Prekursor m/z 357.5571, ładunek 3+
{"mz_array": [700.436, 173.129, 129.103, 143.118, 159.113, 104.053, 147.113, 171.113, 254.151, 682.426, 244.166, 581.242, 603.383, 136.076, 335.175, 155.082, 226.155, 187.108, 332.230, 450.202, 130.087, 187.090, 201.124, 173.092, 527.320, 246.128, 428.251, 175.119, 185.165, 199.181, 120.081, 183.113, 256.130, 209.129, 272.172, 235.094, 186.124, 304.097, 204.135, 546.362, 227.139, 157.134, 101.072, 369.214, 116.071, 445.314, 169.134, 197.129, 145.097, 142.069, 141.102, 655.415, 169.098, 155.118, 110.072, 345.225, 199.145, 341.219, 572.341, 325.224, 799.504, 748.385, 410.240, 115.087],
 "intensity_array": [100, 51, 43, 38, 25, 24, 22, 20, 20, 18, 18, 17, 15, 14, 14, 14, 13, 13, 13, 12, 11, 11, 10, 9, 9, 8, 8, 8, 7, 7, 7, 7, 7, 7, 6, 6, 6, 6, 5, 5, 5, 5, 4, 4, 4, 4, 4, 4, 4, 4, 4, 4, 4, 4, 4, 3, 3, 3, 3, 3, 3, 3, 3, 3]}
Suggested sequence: VATVPGTLK[Carbamidomethyl]K
P(correct): 70%
Interpreted peaks: y6 at 700.436, y1-H2O at 129.103, a2 at 143.118, y1 at 147.113, b2 at 171.113, b3-H2O at 254.151, y6-H2O at 682.426, a3 at 244.166, y5 at 603.383, y2 at 332.230, y1-NH3 at 130.087, int(PGT) at 256.130, y4 at 546.362, int(ATVP) at 369.214, y3 at 445.314, y7 at 799.504

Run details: Material from Mus musculus was analysed. Proteolytic enzyme: trypsin. The peptides were measured on Q Exactive HF. Multiply charged fragments may be listed at their singly charged m/z, since the data were charge-deconvoluted.